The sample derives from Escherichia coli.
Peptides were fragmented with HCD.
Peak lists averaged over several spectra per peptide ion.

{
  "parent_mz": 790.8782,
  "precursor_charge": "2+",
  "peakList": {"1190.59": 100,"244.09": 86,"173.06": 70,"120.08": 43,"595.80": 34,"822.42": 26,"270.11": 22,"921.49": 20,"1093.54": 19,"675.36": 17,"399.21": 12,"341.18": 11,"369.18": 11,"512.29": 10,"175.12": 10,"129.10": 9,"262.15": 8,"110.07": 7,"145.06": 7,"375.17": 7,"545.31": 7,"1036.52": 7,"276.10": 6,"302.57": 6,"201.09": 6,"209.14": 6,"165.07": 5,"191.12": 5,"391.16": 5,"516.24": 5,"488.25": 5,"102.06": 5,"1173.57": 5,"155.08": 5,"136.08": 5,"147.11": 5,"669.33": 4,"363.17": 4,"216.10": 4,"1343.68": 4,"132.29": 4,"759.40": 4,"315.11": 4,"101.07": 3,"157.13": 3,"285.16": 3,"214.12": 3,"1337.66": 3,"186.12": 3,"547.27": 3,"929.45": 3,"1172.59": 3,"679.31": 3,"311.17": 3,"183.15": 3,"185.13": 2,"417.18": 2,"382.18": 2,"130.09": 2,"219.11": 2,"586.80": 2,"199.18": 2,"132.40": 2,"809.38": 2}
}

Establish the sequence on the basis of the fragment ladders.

The precursor is at m/z 790.8782, its charge is 2+, and its neutral mass is 1579.742 Da.

With water plus a proton (19.018) as the starting point, the y ladder from the C-terminus reads:
y1 175.12: +156.10 = R
y2 262.15: +87.03 = S
y3 399.21: +137.06 = H
y4 512.29: +113.08 = L/I
y5 675.36: +163.07 = Y
y6 822.42: +147.06 = F
y7 921.49: +99.07 = V
y8 1036.52: +115.03 = D
y9 1093.54: +57.02 = G
y10 1190.59: +97.05 = P
y11 1337.66: +147.07 = F
What remains between the final y ion and the whole peptide (MH+)? 243.09 = possibly D + Q, or E + N, or G + W (order not shown)

We read the b series from the N-terminus, starting from a proton (1.007):
b? 173.06: +172.05 = possibly D + G (order not shown)
b? 244.09: +71.03 = A
b? 391.16: +147.07 = F

Putting the steps together: <gap 172.05>AFPGDVFYLHSR. This is not a full sequence. Leu and Ile weigh the same, so both are written L.

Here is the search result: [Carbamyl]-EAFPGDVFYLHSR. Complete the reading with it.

Gap 172.05 -> [Carbamyl]-E (172.048)
Its calculated mass is 1579.742 Da, and the precursor gives 1579.742.

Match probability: 99%
What each peak is: 175.12 (y1), 262.15 (y2), 399.21 (y3), 512.29 (y4), 675.36 (y5), 822.42 (y6), 921.49 (y7), 1036.52 (y8), 1093.54 (y9), 547.27 (y9(2+)), 1190.59 (y10), 595.80 (y10(2+)), 1337.66 (y11), 669.33 (y11(2+)), 173.06 (b1), 244.09 (b2), 391.16 (b3), 382.18 (y3-NH3), 1172.59 (y10-H2O), 1173.57 (y10-NH3), 586.80 (y10-H2O(2+)), 145.06 (a1), 216.10 (a2), 363.17 (a3), 155.08 (internal PG), 191.12 (internal AF-CO), 219.11 (internal AF), 270.11 (internal PGD), 369.18 (internal PGDV), 417.18 (internal FPGD), 516.24 (internal PGDVF), 679.31 (internal PGDVFY), 102.06 (immonium E), 110.07 (immonium H), 120.08 (immonium F), 136.08 (immonium Y)